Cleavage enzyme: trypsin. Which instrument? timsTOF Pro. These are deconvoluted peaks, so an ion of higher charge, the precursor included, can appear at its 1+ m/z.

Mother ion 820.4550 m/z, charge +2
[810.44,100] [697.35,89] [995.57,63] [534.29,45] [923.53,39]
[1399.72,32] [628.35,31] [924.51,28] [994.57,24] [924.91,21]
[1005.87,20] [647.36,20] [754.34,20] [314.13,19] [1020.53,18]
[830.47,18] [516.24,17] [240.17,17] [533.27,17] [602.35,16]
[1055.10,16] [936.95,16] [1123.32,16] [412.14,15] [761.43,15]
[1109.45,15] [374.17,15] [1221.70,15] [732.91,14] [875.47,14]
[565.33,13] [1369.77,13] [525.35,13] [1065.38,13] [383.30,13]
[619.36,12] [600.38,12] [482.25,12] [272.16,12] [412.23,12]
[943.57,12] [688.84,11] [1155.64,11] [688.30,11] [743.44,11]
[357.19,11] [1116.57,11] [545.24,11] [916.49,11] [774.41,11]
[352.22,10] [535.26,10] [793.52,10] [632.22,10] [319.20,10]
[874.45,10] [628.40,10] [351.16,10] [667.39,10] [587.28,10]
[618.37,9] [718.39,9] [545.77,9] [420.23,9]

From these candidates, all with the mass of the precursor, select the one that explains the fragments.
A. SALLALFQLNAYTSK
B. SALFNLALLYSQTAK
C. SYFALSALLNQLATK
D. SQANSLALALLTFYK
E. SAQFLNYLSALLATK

B, peptide SALFNLALLYSQTAK. Tally of matched b and y ions: 2 for A, 11 for B, 1 for C, 0 for D and 2 for E.

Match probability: 0.99
Annotation: 272.16 b3 | 319.20 y3 | 516.24 b5-NH3 | 533.27 b5 | 534.29 y5 | 602.35 y11-H2O++ | 628.35 b6-H2O | 697.35 y6 | 732.91 y13-NH3++ | 810.44 y7 | 830.47 b8 | 923.53 y8 | 943.57 b9 | 994.57 y9 | 1221.70 y11